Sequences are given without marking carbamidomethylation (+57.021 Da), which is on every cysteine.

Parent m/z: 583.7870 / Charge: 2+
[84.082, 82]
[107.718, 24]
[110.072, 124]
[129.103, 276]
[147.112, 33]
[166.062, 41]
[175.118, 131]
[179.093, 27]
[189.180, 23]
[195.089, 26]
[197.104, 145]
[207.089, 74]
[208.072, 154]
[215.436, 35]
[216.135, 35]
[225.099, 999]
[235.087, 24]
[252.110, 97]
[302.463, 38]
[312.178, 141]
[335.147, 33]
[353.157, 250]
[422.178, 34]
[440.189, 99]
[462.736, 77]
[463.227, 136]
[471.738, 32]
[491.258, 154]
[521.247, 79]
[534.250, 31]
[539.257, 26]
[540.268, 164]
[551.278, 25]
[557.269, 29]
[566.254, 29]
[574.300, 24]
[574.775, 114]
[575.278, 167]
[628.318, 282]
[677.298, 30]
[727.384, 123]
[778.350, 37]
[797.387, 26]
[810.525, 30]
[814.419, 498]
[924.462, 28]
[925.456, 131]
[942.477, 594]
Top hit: SHQSVHSTQR
Confidence in the match: very high
Alternatives: none found
Modifications: none
Calculated mass: 1165.5588 Da
Mass error: +0.5 ppm
Explained intensity: 78%
Cleavages seen: 7 of 9
Observed mass: 1165.559 Da
Residues whose order the peaks leave open: S7-Q9
Peak annotations:
110.072 → H immonium
175.118 → y_1
197.104 → a_2
207.089 → b_2-H2O
225.099 → b_2
335.147 → b_3-H2O
353.157 → b_3
422.178 → b_4-H2O
440.189 → b_4
462.736 → y_8-H2O²⁺
463.227 → y_8-NH3²⁺
471.738 → y_8²⁺
491.258 → y_4
521.247 → b_5-H2O
539.257 → b_5
540.268 → y_9²⁺
574.775 → parent-H2O²⁺
575.278 → parent-NH3²⁺
628.318 → y_5
727.384 → y_6
797.387 → y_7-NH3
814.419 → y_7
924.462 → y_8-H2O
925.456 → y_8-NH3
942.477 → y_8

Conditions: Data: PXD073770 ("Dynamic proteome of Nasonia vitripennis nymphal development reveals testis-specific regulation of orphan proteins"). In terms of species, the sample is from Nasonia vitripennis. Cleavage enzyme: trypsin. Instrument | Q Exactive HF.